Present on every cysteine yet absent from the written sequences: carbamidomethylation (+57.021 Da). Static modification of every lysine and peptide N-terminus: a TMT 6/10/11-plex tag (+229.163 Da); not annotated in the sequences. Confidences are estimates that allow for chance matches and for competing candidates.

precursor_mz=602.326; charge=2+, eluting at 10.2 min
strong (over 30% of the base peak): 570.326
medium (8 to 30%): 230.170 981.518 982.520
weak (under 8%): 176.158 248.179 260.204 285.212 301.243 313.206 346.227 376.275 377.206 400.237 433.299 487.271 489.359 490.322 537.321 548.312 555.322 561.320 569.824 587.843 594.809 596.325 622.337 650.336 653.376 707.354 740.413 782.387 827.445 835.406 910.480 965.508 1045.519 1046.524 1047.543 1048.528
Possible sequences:
1. M[+15.9949]SSYGGK (confidence 0.90)
Calculated mass: 1202.6371 Da; Share of listed intensity explained: 68%; Cleavages seen: 6 of 6; Neutral mass: 1202.637 Da; Order not fixed by the main ion series: none
Labelled peaks:
230.170 cleaved tag
376.275 y1
377.206 b1
400.237 b2-64
433.299 y2
487.271 b3-64
490.322 y3
570.326 p-64(2+)
650.336 b4-64
653.376 y4
707.354 b5-64
740.413 y5
827.445 y6

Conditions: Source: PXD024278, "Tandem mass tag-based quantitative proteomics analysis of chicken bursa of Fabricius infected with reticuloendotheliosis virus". Organism: Gallus gallus. The sample: strain: specific-pathogen-free chicken; material: bursa of Fabricius; fraction: 5. The protease used was trypsin. Mass spectrometer Q Exactive Plus, fragmentation HCD.